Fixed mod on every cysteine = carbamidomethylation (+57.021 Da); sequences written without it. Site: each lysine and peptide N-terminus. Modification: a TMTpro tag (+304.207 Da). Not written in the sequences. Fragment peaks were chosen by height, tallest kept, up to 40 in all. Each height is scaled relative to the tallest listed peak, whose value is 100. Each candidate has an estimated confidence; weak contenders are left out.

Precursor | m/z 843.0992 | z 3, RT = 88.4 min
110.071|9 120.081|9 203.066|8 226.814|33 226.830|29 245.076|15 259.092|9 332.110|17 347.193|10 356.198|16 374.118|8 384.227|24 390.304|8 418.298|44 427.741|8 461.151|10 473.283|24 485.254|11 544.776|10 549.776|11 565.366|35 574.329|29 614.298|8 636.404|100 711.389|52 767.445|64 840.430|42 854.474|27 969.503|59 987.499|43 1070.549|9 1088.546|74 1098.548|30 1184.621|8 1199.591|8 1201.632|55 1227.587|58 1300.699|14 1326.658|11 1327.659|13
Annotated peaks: 473.283 y4, 574.329 y5 +T, 711.389 y6 +H, 356.198 y6^2+, 840.430 y7 +E, 987.499 y8 +F, 1088.546 y9 +T, 544.776 y9^2+, 1201.632 y10 +L, 1300.699 y11 +V, 418.298 b1 +I, 565.366 b2 +F, 636.404 b3 +A, 767.445 b4 +M, 854.474 b5 +S, 969.503 b6 +D, 1098.548 b7 +E, 1227.587 b8 +E, 1326.658 b9 +V, 347.193 y6-H2O^2+, 390.304 a1, 1070.549 a7, 1199.591 a8, 203.066 internal SD, 245.076 internal DE, 259.092 internal EE, 332.110 internal SDE, 374.118 internal DEE, 461.151 internal SDEE, 110.071 imm(H), 120.081 imm(F), 1327.659 b9 13C
Call: IFAMSDEEVLTFEHTALNR, 99%
Mods: only the fixed ones; Molecular formula: C106[13C]7H176N26[15N]2O35S; Theoretical neutral mass: 2526.2749 Da; Cleavages seen: 15 of 18; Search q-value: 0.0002; Neutral mass: 2526.276 Da

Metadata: Organism of origin: Bdellovibrio bacteriovorus HD100. The sample: strain: HD100 and K-12 MG1655; material: cell pellet; genotype: wild type; medium: Ca/HEPES buffer. Enzyme: trypsin. MS instrument: Orbitrap Fusion Lumos.